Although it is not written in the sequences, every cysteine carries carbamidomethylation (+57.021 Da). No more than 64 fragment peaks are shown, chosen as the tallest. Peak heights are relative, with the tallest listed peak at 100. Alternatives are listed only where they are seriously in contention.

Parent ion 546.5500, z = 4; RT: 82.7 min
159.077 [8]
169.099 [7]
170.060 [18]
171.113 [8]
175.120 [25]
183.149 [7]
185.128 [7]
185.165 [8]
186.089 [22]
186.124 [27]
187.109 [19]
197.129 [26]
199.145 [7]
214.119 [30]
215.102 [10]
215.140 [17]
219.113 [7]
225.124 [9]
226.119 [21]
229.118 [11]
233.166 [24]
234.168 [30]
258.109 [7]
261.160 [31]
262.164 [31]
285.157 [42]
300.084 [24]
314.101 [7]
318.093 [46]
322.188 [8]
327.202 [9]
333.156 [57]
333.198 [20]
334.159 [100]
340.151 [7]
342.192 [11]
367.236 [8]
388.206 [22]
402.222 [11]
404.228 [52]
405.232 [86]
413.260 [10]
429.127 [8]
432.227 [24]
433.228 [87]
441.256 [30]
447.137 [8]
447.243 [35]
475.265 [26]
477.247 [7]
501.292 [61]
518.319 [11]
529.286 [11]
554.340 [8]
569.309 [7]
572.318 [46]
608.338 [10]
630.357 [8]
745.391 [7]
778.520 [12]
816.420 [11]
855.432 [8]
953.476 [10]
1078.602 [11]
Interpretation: RGQVLFTYLHLAPDPAQTR (0.99)
Elemental formula: C99H155N29O27
Theoretical neutral mass: 2182.1647 Da
Intensity explained: 16%
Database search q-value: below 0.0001
Source protein: Alanine dehydrogenase (Pden_1729, A1B2T2)
Organism: Paracoccus denitrificans
Order not fixed by the main ion series: R1-Q3, F6-L9, A12-D14, Q17-T18
Annotation: y1 (175.120); y3 (404.228); y4 (475.265); y5 (572.318); y8 (855.432); b3 (342.192); b4 (441.256); b5 (554.340); b9 (1078.602); b10(2+) (608.338)

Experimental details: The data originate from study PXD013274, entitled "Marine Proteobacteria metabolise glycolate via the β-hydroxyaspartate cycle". The sample material stems from Paracoccus denitrificans PD1222. The sample: strain: PD1222; material: cells; time: mid-exponential phase; extract: SDS lysate, tryptic peptides (SP3). The protease here was trypsin. Instrument: Q Exactive.